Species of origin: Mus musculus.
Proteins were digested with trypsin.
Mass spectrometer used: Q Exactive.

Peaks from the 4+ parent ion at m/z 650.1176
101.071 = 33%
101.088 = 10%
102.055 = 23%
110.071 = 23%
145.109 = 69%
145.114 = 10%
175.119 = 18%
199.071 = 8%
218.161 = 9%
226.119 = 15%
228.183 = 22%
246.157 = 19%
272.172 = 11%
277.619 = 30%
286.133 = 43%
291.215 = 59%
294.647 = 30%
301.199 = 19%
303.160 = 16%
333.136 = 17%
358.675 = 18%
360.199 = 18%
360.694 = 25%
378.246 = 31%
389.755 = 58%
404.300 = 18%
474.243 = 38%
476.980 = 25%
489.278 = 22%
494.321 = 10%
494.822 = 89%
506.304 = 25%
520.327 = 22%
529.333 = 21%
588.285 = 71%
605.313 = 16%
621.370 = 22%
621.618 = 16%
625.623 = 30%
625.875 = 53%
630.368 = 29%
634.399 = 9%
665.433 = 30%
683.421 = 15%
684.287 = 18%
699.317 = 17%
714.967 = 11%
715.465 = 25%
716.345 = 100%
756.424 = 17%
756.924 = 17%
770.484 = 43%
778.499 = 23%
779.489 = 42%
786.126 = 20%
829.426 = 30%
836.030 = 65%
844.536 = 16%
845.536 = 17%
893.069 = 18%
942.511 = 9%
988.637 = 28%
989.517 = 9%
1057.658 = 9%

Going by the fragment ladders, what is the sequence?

The precursor appears at m/z 650.1176 with charge 4+; its neutral mass is 2596.441 Da.

y series from the C-terminal end, starting value H2O + H+ (19.018):
y1 291.215: +272.197 = K(+144.10)
y2 378.246: +87.031 = S
y3 506.304: +128.058 = Q
y4 778.499: +272.195 = K(+144.10)
y6 988.637: +210.138 = possibly L/I + P
Spacing between the final y ion and MH+: 1608.81 = unidentified residues

b fragments, read from the N-terminus, starting with one proton (1.007):
b1 246.157: +245.150 = T with the terminal +144.10
b2 360.199: +114.042 = N
b3 474.243: +114.044 = N
b4 588.285: +114.042 = N
b5 716.345: +128.060 = Q
b6 829.426: +113.081 = L/I
b7 942.511: +113.085 = L/I

b 942.511 plus y 988.637 differs from the neutral mass plus two protons by 667.31 = unidentified residues

Putting the steps together: [iTRAQ4plex]-TNNNQLL[gap 667.31][gap 210.138]K[iTRAQ4plex]QSK[iTRAQ4plex]. This is not a full sequence. L = Leu or Ile.

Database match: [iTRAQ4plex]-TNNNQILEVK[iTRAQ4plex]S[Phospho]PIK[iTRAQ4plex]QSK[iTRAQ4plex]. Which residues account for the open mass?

EVK[iTRAQ4plex]S[Phospho] weighs 667.306, for the gap of 667.31.
PI weighs 210.137, for the gap of 210.138.
Calculated mass 2596.444 Da; observed 2596.441 Da.

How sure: very high
Interpreted peaks: 716.345 -> b5, 494.822 -> y6 2+, 588.285 -> b4, 145.109 -> cleaved tag, 836.030 -> y11-H3PO4 2+, 291.215 -> y1, 389.755 -> y4 2+, 625.875 -> p-H3PO4 4+ iso1, 779.489 -> y10-H3PO4 2+, 474.243 -> b3, 101.071 -> immonium Q, 378.246 -> y2, 829.426 -> b6, 665.433 -> y8-H3PO4 2+, 625.623 -> p-H3PO4 4+, 988.637 -> y6, 506.304 -> y3, 102.055 -> immonium E, 778.499 -> y4, 489.278 -> y3-NH3, 529.333 -> y7-H3PO4 2+, 246.157 -> b1, 360.199 -> b2, 756.924 -> b11-H3PO4 2+ iso1, 699.317 -> b5-NH3, 756.424 -> b11-H3PO4 2+, 714.967 -> y9-H3PO4 2+, 942.511 -> b7, 218.161 -> a1, 1057.658 -> y7-H3PO4